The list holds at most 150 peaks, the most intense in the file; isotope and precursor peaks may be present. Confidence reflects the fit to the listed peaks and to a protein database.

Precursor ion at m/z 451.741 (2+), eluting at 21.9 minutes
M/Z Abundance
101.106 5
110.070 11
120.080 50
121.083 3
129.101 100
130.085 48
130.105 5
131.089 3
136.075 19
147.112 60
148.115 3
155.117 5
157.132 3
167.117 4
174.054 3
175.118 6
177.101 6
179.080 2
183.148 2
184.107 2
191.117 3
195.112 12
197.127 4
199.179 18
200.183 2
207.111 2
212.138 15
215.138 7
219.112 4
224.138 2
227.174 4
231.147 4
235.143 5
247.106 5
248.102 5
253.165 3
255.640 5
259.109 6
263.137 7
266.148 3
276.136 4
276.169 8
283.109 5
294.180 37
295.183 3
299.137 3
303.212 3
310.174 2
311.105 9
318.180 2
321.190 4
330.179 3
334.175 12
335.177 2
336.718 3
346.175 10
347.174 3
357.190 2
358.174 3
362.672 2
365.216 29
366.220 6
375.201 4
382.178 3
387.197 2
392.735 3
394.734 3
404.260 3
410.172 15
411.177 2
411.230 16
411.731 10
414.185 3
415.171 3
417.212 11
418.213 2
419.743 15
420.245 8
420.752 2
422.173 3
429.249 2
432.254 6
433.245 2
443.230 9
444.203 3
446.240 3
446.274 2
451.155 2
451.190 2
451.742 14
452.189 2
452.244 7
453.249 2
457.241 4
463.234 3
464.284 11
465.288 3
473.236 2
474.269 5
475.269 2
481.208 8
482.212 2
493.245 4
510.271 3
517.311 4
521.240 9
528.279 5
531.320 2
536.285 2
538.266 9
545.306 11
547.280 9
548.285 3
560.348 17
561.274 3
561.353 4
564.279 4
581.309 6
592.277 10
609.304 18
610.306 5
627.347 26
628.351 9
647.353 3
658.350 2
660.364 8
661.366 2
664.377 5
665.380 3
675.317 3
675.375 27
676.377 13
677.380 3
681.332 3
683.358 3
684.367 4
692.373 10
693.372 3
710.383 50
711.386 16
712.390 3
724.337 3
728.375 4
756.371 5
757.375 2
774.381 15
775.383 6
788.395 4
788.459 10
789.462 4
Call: KM(ox)YVAFK [99%]
Modified residues: oxidation on M2; Chemical formula: C43H67N9O10S; Theoretical neutral mass: 901.4732 Da; Explained intensity: 63%; Bond coverage: 6 of 6; From protein: DUF5655 domain-containing protein (Fjoh_4398, A5FBL6); Location: 227-233; Observed mass: 901.467 Da
Identified fragments: 101.106 (a1), 120.080 (F immonium), 121.083 (F immonium 13C), 129.101 (y1-H2O), 130.085 (y1-NH3), 130.105 (y1-H2O 13C), 131.089 (y1-NH3 13C), 136.075 (Y immonium), 147.112 (y1), 148.115 (y1 13C), 212.138 (b2-CH4SO), 259.109 (b2-NH3), 276.136 (b2), 276.169 (y2-H2O), 294.180 (y2), 295.183 (y2 13C), 318.180 (VAF internal), 334.175 (YVA internal), 335.177 (YVA internal 13C), 365.216 (y3), 366.220 (y3 13C), 375.201 (b3-CH4SO), 410.172 (M(ox)YV internal), 411.177 (M(ox)YV internal 13C), 419.743 (precursor-CH4SO^2), 420.245 (precursor-CH4SO^2 13C), 422.173 (b3-NH3), 443.230 (precursor-NH3^2), 446.274 (y4-H2O), 451.742 (precursor^2), 452.244 (precursor^2 13C), 464.284 (y4), 465.288 (y4 13C), 474.269 (b4-CH4SO), 475.269 (b4-CH4SO 13C), 481.208 (M(ox)YVA internal), 482.212 (M(ox)YVA internal 13C), 510.271 (a4), 521.240 (b4-NH3), 538.266 (b4), 545.306 (b5-CH4SO), 581.309 (a5), 592.277 (b5-NH3), 609.304 (b5), 610.306 (b5 13C), 627.347 (y5), 628.351 (y5 13C), 692.373 (b6-CH4SO), 693.372 (b6-CH4SO 13C), 710.383 (y6-CH4SO), 711.386 (y6-CH4SO 13C), 712.390 (y6-CH4SO 13C2), 728.375 (a6), 756.371 (b6), 757.375 (b6 13C), 774.381 (y6), 775.383 (y6 13C)
Probable co-eluting peptide: ILDGVTRK, 2+, precursor 451.27. Ions: 227.174 (b2), 303.212 (y2), 404.260 (y3), 560.348 (y5), 675.375 (y6), 788.459 (y7)

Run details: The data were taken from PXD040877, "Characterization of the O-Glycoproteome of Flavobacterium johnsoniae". Source species: Flavobacterium johnsoniae UW101. Recorded for this sample: strain: UW101; material: soluble fraction; extract: SDS-PAGE gel bands, trypsin digest. Cleaved with trypsin. The spectra were recorded on Orbitrap Fusion Lumos.